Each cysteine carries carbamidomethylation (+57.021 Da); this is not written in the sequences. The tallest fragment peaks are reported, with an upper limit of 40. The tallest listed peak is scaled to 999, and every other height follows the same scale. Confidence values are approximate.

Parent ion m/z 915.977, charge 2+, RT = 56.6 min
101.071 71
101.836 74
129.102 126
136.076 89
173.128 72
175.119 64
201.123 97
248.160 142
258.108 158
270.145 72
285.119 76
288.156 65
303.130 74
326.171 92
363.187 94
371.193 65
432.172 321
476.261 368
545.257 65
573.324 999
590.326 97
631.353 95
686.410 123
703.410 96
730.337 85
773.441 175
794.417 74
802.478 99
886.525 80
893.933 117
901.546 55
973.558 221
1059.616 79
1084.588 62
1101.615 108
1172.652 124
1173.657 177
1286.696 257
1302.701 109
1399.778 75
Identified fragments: 248.160 -> y2; 363.187 -> y3; 573.324 -> y5; 686.410 -> y6; 773.441 -> y7; 886.525 -> y8; 973.558 -> y9; 1101.615 -> y10; 1172.652 -> y11; 1286.696 -> y12; 1399.778 -> y13; 303.130 -> b3; 432.172 -> b4; 545.257 -> b5; 730.337 -> b7; 129.102 -> y1-H2O; 1084.588 -> y10-NH3; 285.119 -> b3-H2O; 173.128 -> int. SL-CO; 201.123 -> int. SL; 258.108 -> int. QE; 270.145 -> int. SLS-H2O; 288.156 -> int. SLS; 326.171 -> int. PLD; 371.193 -> int. QEI; 101.071 -> Imm-Q; 1173.657 -> y11 M+1
Putative peptide: SSQEINAQSLSLPLDTK, 99%
Modified residues: none
Elemental formula: C77H131N21O30
Calculated monoisotopic mass: 1829.9371 Da
Backbone bonds with an ion: 12 of 16
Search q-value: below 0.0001
Organism: Sulfurospirillum multivorans
Neutral mass: 1829.939 Da
Order taken from the database: S1-Q3, P13-L14, T16-K17

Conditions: Organisms in this study: Sulfurospirillum multivorans and Sulfurospirillum cavolei NBRC 109482. Cells lysed by bead mill; crude extract run briefly into SDS gel, band excised, reduced, alkylated, trypsin digested, ZipTip desalted; nano-LC C18 90 min gradient, Orbitrap Fusion DDA with HCD. Sample conditions: material: cells; extract: crude extract, short SDS gel cleanup. Proteolysis: trypsin. For these measurements the instrument was Orbitrap Fusion and fragmentation was done by HCD.